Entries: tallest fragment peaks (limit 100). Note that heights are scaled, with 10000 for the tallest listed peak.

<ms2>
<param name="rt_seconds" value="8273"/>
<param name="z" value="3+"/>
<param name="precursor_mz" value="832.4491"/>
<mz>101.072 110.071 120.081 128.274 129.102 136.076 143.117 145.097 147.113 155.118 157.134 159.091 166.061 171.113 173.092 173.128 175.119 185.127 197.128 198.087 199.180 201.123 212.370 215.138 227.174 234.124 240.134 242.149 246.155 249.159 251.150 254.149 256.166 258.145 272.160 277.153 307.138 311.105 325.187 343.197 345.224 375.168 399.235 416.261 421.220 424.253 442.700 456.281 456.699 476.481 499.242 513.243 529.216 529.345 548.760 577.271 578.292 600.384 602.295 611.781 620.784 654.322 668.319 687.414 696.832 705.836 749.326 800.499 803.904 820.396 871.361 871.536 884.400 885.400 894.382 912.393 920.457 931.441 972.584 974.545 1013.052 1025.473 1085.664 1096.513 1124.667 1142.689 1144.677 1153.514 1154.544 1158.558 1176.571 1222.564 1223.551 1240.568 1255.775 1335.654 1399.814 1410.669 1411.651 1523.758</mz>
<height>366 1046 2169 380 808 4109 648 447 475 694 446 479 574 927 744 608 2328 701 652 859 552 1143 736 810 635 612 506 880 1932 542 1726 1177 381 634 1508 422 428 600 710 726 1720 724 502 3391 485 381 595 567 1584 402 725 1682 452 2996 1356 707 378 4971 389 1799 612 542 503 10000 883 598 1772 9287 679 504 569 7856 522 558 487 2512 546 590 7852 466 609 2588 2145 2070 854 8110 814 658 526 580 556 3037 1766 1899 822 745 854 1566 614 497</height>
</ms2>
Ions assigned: y1 = 175.119, y2 = 246.155, y3 = 345.224, y4 = 416.261, y5 = 529.345, y6 = 600.384, y7 = 687.414, y8 = 800.499, y9 = 871.536, y10 = 972.584, y11 = 1085.664, y12 = 1142.689, y13 = 1255.775, y15 = 1399.814, b2 = 251.150, b5 = 602.295, b6 = 749.326, b6 2+ = 375.168, b7 = 912.393, b7 2+ = 456.699, b8 = 1025.473, b8 2+ = 513.243, b9 = 1096.513, b9 2+ = 548.760, b10 2+ = 577.271, b11 = 1240.568, b11 2+ = 620.784, b13 = 1410.669, b13 2+ = 705.836, b14 = 1523.758, y4-NH3 = 399.235, b4-H2O = 421.220, b7-H2O = 894.382, b11-CH4SO = 1176.571, b11-H2O = 1222.564, b11-H2O 2+ = 611.781, b12-H2O 2+ = 668.319, b13-H2O 2+ = 696.832, b15-H2O 2+ = 803.904, a7 = 884.400, IG-CO internal = 143.117, TA-CO internal = 145.097, LA-CO internal = 157.134, IG internal = 171.113, TA internal = 173.092, SI-CO internal = 173.128, LA internal = 185.127, LT-H2O internal = 197.128, SI internal = 201.123, LT internal = 215.138, GSI-H2O internal = 240.134, LAG internal = 242.149, YL-CO internal = 249.159, GLT-H2O internal = 254.149, ALA internal = 256.166, GSI internal = 258.145, GLT internal = 272.160, YL internal = 277.153, YM[Oxidation] internal = 311.105, GLTA internal = 343.197, imm. H = 110.071, imm. Y = 136.076, a7 isotope = 885.400
Peptide call: IHSTYM[Oxidation]YLAGSIGLTALSALAVAR
How sure: high, 99%
Calculated mass: 2494.3254 Da
Share of listed intensity explained: 83%
Bond coverage: 20 of 23
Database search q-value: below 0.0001
Order taken from the database: I1-H2, S3-Y5

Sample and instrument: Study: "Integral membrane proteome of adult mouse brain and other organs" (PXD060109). Sample origin: Mus musculus. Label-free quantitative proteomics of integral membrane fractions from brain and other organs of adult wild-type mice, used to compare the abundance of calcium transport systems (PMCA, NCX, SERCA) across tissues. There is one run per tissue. Sample details: genotype: wild type; material: spleen; extract: integral membrane fraction (carbonate-extracted); time: adult. The enzyme used for digestion was trypsin.